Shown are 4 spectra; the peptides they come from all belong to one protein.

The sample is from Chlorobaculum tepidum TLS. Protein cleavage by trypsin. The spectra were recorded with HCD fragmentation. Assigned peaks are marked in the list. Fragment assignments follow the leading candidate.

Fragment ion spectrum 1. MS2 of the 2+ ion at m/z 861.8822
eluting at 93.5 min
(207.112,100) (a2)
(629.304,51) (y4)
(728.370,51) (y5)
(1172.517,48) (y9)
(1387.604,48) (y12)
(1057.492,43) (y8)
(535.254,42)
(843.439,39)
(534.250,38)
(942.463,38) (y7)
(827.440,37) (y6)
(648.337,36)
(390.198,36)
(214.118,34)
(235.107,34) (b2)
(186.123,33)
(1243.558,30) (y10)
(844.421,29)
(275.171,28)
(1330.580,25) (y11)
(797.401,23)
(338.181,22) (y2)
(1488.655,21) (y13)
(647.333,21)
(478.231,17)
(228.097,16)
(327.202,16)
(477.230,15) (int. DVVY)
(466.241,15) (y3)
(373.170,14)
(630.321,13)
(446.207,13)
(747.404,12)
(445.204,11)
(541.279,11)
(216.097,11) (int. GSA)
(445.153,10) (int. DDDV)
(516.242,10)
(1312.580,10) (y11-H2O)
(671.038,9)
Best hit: SFTGSADDDVVYQYR 0.99

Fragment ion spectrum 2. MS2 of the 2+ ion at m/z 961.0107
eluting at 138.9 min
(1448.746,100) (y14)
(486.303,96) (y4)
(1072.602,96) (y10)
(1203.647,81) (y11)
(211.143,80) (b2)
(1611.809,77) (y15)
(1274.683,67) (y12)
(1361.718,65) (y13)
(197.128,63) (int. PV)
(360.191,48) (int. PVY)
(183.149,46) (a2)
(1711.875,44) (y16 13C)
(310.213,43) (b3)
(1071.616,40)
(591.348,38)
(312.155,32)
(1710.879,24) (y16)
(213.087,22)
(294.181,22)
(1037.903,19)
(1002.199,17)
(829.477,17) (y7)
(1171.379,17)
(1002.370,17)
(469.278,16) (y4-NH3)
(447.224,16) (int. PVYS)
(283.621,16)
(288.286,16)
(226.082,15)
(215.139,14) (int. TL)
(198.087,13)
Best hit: IPVYSSAMGSVTLQ[Deamidated]PTLR 0.95

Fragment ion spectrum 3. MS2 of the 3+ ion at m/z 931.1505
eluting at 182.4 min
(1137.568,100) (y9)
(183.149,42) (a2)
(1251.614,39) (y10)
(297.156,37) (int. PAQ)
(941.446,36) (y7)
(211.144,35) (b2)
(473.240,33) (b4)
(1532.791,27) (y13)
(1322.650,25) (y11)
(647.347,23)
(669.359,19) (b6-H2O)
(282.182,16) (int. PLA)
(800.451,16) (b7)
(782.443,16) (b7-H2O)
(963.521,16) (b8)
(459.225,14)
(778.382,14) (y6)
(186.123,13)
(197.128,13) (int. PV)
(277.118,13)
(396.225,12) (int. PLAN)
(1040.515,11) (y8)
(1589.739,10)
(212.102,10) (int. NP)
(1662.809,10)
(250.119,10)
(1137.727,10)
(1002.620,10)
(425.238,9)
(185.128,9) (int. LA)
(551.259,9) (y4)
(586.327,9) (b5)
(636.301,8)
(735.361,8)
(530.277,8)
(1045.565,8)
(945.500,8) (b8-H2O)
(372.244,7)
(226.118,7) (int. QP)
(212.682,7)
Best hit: PIFDLTLYPAQPLANPVYNINFDR 0.99

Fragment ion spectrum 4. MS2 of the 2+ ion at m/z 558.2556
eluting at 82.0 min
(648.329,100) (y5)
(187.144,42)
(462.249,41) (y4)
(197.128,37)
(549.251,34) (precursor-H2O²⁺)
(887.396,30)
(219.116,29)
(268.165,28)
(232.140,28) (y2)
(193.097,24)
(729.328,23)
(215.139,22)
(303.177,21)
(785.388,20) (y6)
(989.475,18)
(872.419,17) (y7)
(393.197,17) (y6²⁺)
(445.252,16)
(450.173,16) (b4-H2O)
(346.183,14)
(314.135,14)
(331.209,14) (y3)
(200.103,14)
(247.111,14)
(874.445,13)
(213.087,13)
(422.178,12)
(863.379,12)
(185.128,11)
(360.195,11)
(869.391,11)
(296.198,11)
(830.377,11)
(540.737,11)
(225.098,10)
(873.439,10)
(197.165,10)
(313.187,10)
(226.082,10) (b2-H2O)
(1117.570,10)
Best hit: ENSHWMVGR 0.99

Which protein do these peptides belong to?
Uncharacterized protein (CT1804, Q8KBI3).

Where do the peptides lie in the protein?
SFTGSADDDVVYQYR (61-75), ENSHWMVGR (130-138), PIFDLTLYPAQPLANPVYNINFDR (147-170), IPVYSSAMGSVTLQPTLR (341-358).

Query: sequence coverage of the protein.
Of the 386 residues in the protein, the peptides cover 66, or 17%.